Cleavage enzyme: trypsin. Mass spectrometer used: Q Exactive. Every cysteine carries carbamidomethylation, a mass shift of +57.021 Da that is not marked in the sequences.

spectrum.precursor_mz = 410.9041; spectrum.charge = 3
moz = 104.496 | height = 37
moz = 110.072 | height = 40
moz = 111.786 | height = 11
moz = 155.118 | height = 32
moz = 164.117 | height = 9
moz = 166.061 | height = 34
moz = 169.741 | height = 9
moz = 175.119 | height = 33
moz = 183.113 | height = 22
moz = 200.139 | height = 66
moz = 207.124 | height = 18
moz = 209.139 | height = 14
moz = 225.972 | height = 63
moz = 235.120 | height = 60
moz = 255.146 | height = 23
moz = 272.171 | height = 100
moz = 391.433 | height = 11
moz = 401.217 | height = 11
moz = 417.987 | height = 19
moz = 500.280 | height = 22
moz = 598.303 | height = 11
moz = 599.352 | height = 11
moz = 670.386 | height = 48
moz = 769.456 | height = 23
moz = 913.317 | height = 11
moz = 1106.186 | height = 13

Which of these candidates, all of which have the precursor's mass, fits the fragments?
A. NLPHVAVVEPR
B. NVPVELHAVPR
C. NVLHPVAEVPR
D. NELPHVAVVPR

Pick A, NLPHVAVVEPR. Ion types: b and y; matched: 7 for A, 2 for B, 4 for C and 2 for D.

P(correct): 0.99
Peak assignments:
110.072 → Imm-H
175.119 → y1
200.139 → a2
207.124 → int(PH-CO)
235.120 → int(PH)
255.146 → y2-NH3
272.171 → y2
401.217 → y3
500.280 → y4
599.352 → y5
670.386 → y6
769.456 → y7